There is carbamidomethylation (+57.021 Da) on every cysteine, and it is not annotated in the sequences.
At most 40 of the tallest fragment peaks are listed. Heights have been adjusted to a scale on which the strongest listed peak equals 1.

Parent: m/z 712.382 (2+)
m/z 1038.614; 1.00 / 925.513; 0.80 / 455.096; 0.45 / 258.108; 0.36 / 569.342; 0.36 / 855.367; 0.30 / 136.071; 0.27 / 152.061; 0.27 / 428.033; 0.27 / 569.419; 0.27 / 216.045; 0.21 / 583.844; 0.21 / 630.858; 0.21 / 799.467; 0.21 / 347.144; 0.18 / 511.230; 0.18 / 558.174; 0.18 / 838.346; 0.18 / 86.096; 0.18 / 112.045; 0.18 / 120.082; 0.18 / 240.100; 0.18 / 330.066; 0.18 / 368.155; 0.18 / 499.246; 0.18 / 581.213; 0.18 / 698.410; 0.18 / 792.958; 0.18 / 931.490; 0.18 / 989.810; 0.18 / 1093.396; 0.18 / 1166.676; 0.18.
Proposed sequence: GAEQIY(ph)IPVLIK - 90%
Modifications: phosphorylation on Y6 | Chemical formula: C64H107N14O20P | Explained intensity: 44% | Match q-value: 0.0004 | Source protein: Tryptophanase (tnaA, Q8XB34) | Observed mass: 1422.749 Da | Residues whose order the peaks leave open: G1-E3, Y6-I7, P8-K12
Marked peaks:
m/z 1038.614; 1.00 (y8+) / 925.513; 0.80 (y7+) / 455.096; 0.45 (?) / 258.108; 0.36 (b3+) / 569.342; 0.36 (?) / 855.367; 0.30 (b7+) / 136.071; 0.27 (?) / 152.061; 0.27 (?) / 428.033; 0.27 (?) / 569.419; 0.27 (?) / 216.045; 0.21 (?) / 583.844; 0.21 (y9++) / 630.858; 0.21 (?) / 799.467; 0.21 (?) / 347.144; 0.18 (?) / 511.230; 0.18 (?) / 558.174; 0.18 (?) / 838.346; 0.18 (b7-NH3+) / 86.096; 0.18 (immonium L/I) / 112.045; 0.18 (?) / 120.082; 0.18 (?) / 240.100; 0.18 (b3-H2O+) / 330.066; 0.18 (?) / 368.155; 0.18 (b4-H2O+) / 499.246; 0.18 (b5+) / 581.213; 0.18 (?) / 698.410; 0.18 (?) / 792.958; 0.18 (?) / 931.490; 0.18 (?) / 989.810; 0.18 (?) / 1093.396; 0.18 (?) / 1166.676; 0.18 (y9+).

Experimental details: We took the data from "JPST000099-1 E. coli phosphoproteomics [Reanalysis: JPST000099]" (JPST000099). Sample species: Escherichia coli. Sample details: extract: phosphopeptide enrichment. The protein sample was treated with trypsin for digestion. The spectra were recorded on TripleTOF 5600.